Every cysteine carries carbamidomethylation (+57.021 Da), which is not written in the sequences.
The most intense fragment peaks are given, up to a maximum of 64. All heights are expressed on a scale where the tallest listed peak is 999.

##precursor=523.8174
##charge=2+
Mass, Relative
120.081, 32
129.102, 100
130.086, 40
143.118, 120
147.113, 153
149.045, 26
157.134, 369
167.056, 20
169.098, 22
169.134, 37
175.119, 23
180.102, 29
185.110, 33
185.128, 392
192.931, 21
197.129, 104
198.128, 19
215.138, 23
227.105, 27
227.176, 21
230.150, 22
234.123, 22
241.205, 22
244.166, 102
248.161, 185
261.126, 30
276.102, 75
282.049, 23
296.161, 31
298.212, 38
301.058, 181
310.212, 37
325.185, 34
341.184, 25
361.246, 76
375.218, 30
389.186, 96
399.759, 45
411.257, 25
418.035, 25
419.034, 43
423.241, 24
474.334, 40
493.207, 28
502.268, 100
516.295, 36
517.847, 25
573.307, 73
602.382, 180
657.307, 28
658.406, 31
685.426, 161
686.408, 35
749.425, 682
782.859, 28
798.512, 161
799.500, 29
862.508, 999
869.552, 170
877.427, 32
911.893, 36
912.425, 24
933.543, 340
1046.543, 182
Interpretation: LAIM[+15.9949]QLITK
Est. probability: 0.99
Mods: oxidation on M4
Molecular formula: C47H87N11O13S
Monoisotopic mass: 1045.6206 Da
Mass error: -0.3 ppm
Share of listed intensity explained: 75%
Bonds covered: 8 of 8
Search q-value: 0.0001
Measured neutral mass: 1045.620 Da
Fragment matches:
129.10 y(1)-H2O
130.09 y(1)-NH3
147.11 y(1)
157.13 a(2)
185.13 b(2)
197.13 IT-H2O internal
215.14 IT internal
227.18 LI internal
230.15 y(2)-H2O
248.16 y(2)
261.13 IM[+15.9949] internal
276.10 M[+15.9949]Q internal
298.21 b(3)
361.25 y(3)
375.22 y(6)(2+)
389.19 IM[+15.9949]Q internal
423.24 y(7)-NH3(2+)
474.33 y(4)
502.27 IM[+15.9949]QL internal
573.31 b(5)
602.38 y(5)
685.43 y(6)-CH4SO
749.43 y(6)
798.51 y(7)-CH4SO
862.51 y(7)
869.55 y(8)-CH4SO
933.54 y(8)

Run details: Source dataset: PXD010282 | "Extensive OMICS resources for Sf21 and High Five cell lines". The study covers Spodoptera frugiperda and Trichoplusia ni. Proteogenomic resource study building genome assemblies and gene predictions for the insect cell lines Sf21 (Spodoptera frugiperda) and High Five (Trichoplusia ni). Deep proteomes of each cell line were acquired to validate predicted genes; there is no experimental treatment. Sample conditions: strain: High Five; material: cells; extract: tryptic peptides, high pH reversed-phase prefractionated; method: MaxQuant Andromeda peak list, HCD FTMS. Peptides were generated by digestion with trypsin. Fragment m/z values are singly charged equivalents where a charge could be assigned, and as recorded otherwise.